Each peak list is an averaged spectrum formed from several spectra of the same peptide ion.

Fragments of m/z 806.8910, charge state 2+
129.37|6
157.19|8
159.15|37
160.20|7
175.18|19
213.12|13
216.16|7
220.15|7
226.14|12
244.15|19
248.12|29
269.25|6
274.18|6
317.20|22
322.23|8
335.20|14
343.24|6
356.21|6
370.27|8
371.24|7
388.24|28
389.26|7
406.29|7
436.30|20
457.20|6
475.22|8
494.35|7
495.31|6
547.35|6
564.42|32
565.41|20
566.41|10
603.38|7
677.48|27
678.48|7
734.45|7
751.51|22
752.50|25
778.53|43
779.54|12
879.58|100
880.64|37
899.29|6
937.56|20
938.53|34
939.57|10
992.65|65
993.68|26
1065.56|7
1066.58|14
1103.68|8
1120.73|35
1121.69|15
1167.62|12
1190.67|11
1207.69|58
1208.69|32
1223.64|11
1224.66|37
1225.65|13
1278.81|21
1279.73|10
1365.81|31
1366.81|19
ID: SC(+57.02)SASQLTTLQNFR
Match probability: 99%
Close rivals: n/a
Mods: carbamidomethylation on C2
Molecular formula: C66H109N21O24S
Intensity explained: 66%
Stretches of unproven order: S1-C2
Peak assignments:
* 879.58 = y7
* 992.65 = y8
* 1207.69 = y10
* 778.53 = y6
* 880.64 = y7 isotope
* 1120.73 = y9
* 564.42 = y4
* 1208.69 = y10 isotope
* 1365.81 = y12
* 248.12 = b2
* 388.24 = b4-H2O
* 677.48 = y5
* 993.68 = y8 isotope
* 317.20 = b3-H2O
* 1278.81 = y11
* 436.30 = y3
* 1366.81 = y12 isotope
* 175.18 = y1
* 1121.69 = y9 isotope
* 335.20 = b3
* 779.54 = y6 isotope
* 1190.67 = y10-NH3
* 1279.73 = y11 isotope
* 157.19 = y1-H2O
* 322.23 = y2
* 1103.68 = y9-NH3
* 475.22 = b5-H2O
* 406.29 = b4
* 734.45 = b7
* 603.38 = b6-H2O
* 678.48 = y5 isotope
* 220.15 = a2
* 547.35 = y4-NH3

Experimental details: Source organism: Zea mays. The fragments were produced by HCD. Expect fragment mass errors of up to 0.5 m/z.